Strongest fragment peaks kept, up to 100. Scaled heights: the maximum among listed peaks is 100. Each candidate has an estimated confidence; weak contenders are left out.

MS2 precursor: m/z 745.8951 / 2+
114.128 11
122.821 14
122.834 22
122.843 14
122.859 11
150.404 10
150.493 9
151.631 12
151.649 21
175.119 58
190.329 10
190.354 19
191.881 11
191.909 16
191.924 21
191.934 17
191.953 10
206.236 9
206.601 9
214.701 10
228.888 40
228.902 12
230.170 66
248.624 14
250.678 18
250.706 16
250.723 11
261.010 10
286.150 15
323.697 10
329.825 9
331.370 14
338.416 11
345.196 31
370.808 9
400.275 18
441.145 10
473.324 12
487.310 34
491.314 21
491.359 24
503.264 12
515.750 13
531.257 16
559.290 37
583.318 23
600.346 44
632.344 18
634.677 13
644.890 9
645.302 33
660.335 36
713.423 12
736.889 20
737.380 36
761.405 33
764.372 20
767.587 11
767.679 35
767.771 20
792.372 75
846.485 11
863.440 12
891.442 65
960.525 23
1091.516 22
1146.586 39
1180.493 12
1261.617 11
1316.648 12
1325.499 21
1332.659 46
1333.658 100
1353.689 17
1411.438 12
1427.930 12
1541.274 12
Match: [TMT6plex]-DGENFVPSIQR
Certainty: almost certain, 99%
Modifications: a TMT 6/10/11-plex tag on the N-terminus
Elemental formula: C62[13C]4H104N17[15N]O21
Precursor mass error: +1.9 ppm
Share of listed intensity explained: 37%
Bond coverage: 6 of 10
Source protein: AI-2E family transporter (BWR10_08660, A0A2A5L631)
Protein's organism: Lacticaseibacillus rhamnosus
Neutral mass: 1489.776 Da
Order not fixed by the main ion series: G2-E3, P7-Q10
Ions assigned: 175.119 y1; 230.170 cleaved tag; 286.150 y2-NH3; 345.196 b1; 503.264 a3; 531.257 b3; 583.318 y5-NH3; 600.346 y5; 645.302 b4; 736.889 parent-H2O^2; 737.380 parent-NH3^2; 764.372 a5; 792.372 b5; 846.485 y7; 863.440 a6; 891.442 b6; 960.525 y8; 1146.586 y10; 1316.648 b10

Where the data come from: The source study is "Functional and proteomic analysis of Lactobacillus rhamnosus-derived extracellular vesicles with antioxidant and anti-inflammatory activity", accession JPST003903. The origin of the sample is Lacticaseibacillus rhamnosus. Vesicles lysed in 8 M urea, reduced with DTT, alkylated with iodoacetamide, trypsin digested, C18 desalted, TMT 6-plex labelled and pooled; nano-LC on PepMap C18 50 cm, 180 min gradient, Orbitrap Exploris 480. Sample conditions: strain: BS-Pro-8 (KCTC 15876BP); material: bacterial vesicles (extracellular vesicles and cell-derived vesicles, pooled); method: TMT 6-plex, nano-LC C18, Orbitrap Exploris 480; tmt channels: extracellular vesicles and cell-derived vesicles. Protein cleavage by trypsin. Precursors were fragmented using HCD.